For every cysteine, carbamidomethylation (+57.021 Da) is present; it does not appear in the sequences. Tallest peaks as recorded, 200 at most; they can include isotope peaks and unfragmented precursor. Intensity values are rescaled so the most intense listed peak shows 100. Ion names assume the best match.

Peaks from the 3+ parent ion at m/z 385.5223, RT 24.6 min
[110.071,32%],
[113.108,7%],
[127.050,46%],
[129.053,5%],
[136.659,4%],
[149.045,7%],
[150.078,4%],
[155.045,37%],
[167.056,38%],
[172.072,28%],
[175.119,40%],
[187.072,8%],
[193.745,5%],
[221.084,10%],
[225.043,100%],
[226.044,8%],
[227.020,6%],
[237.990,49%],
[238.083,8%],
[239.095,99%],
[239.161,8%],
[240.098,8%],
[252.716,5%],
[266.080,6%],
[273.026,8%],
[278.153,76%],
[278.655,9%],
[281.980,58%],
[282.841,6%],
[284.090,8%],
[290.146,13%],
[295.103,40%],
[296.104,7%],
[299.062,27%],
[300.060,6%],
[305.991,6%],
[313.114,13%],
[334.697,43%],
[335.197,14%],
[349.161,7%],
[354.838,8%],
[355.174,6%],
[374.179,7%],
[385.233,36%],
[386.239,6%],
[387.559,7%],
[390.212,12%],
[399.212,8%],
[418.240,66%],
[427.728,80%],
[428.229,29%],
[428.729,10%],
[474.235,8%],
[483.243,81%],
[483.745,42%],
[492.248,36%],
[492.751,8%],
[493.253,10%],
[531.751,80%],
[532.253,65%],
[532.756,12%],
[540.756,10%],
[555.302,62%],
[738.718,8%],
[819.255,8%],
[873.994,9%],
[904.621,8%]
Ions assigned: 483.24 y8-H2O++; 427.73 y7++; 278.15 y4++; 418.24 y3; 555.30 y4; 334.70 y5++; 483.75 y8-H2O++ 13C; 175.12 y1; 155.05 b2-NH3; 492.25 y8++; 110.07 H immonium; 428.23 y7++ 13C; 172.07 b2; 335.20 y5++ 13C; 290.15 y2; 390.21 y6-H2O++; 428.73 y7++ 13C2; 540.76 y9-NH3++; 493.25 y8++ 13C2; 278.66 y4++ 13C; 187.07 int EG; 492.75 y8++ 13C; 399.21 y6++; 284.09 b3-NH3
First choice: GNEGEIHKDR
Assignment confidence: 99%
Modifications: none
Formula: C46H75N17O18
Precursor mass error: -2.2 ppm
Matched intensity: 47%
Backbone bonds with an ion: 8 of 9
From protein: Rho-related GTP-binding protein RhoN (RND2, P52198)
Protein positions: 211-220
Protein's organism: Homo sapiens
Observed mass: 1153.545 Da
Order taken from the database: G1-N2

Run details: Biological source: Homo sapiens. Digest: trypsin. Fragmentation by HCD.